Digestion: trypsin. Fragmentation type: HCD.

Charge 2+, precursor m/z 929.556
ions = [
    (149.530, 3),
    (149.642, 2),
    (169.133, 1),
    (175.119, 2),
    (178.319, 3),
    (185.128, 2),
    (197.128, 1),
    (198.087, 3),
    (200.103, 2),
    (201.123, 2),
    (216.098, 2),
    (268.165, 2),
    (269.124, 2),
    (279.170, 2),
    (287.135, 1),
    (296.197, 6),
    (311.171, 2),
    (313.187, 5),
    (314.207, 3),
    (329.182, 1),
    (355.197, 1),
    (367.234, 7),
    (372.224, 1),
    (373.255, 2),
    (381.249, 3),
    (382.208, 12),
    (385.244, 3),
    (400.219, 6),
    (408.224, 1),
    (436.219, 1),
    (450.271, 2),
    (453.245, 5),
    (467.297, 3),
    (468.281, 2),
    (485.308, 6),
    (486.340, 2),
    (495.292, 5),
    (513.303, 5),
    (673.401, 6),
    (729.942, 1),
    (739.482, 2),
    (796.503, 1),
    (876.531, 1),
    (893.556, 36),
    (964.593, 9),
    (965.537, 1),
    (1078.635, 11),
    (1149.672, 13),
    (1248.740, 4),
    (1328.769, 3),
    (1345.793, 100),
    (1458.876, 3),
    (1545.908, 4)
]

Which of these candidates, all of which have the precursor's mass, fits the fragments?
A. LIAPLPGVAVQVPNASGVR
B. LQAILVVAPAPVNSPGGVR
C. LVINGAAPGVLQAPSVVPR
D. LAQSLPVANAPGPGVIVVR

Option D, LAQSLPVANAPGPGVIVVR. b and y ions with a match: 1 for A, 3 for B, 1 for C and 20 for D.

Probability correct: 90%
Fragment ions: [(175.119, "y1"), (373.255, "y3"), (486.340, "y4"), (739.482, "y7"), (796.503, "y8"), (893.556, "y9"), (964.593, "y10"), (1078.635, "y11"), (1149.672, "y12"), (1248.740, "y13"), (1345.793, "y14"), (673.401, "y14^2+"), (1458.876, "y15"), (729.942, "y15^2+"), (1545.908, "y16"), (185.128, "b2"), (313.187, "b3"), (400.219, "b4"), (513.303, "b5"), (965.537, "b10"), (876.531, "y9-NH3"), (1328.769, "y14-NH3"), (382.208, "b4-H2O"), (495.292, "b5-H2O"), (372.224, "a4"), (485.308, "a5"), (169.133, "internal PV-CO"), (197.128, "internal PV"), (198.087, "internal QS-H2O"), (200.103, "internal AQ"), (201.123, "internal SL"), (216.098, "internal QS"), (268.165, "internal PVA"), (269.124, "internal AQS-H2O"), (287.135, "internal AQS"), (311.171, "internal GPGV"), (329.182, "internal QSL"), (367.234, "internal PGVI"), (381.249, "internal LPVA"), (408.224, "internal PGPGV"), (453.245, "internal PVANA")]